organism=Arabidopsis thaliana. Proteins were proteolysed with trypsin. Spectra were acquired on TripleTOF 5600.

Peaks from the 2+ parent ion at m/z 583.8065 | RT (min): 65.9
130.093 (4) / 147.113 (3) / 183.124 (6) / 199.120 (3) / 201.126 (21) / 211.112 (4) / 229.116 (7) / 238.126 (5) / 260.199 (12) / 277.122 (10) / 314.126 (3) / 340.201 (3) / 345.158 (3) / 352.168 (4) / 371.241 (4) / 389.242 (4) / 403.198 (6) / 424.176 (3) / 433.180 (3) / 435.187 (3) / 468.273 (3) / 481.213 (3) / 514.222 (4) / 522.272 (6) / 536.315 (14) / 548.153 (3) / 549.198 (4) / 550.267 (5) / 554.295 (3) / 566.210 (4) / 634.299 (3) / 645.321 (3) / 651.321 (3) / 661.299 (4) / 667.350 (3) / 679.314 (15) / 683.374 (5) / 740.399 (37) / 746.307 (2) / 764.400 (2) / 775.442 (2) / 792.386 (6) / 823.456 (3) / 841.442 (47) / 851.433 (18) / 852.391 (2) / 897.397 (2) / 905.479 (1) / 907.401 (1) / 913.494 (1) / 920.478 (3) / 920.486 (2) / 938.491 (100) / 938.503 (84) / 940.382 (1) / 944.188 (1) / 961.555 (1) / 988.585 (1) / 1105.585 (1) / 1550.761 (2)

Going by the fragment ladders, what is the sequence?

The precursor ion at m/z 583.8065 carries charge 2+, so its neutral mass is 1165.598 Da.

For the y series, read from the C-terminus and start from water plus a proton (19.018):
y1 147.113: +128.095 = K
y2 260.199: +113.086 = L/I
y3 389.242: +129.043 = E
y4 536.315: +147.073 = F
y5 683.374: +147.059 = F
y6 740.399: +57.025 = G
y7 841.442: +101.043 = T
y8 938.503: +97.061 = P
From the last y ion up to MH+: 228.10 = perhaps D + L/I, or E + V, or M + P, or N + N (order unknown)

From these steps alone: {228.10}PTGFFELK. L stands for leucine or isoleucine, which have the same mass.

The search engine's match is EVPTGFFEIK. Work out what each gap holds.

EV weighs 228.111, for the gap of 228.10.
Its calculated mass is 1165.602 Da, and the precursor gives 1165.598.

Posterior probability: 99%
Fragment ions:
| m/z | ion |
|---|---|
| 147.11 | y1 |
| 260.20 | y2 |
| 389.24 | y3 |
| 536.32 | y4 |
| 683.37 | y5 |
| 740.40 | y6 |
| 841.44 | y7 |
| 938.50 | y8 |
| 229.12 | b2 |
| 920.49 | y8-H2O |
| 211.11 | b2-H2O |
| 201.13 | a2 |
| 352.17 | int(GFF) |
| 403.20 | int(PTGF) |
| 481.21 | int(GFFE) |
| 550.27 | int(PTGFF) |
| 679.31 | int(PTGFFE) |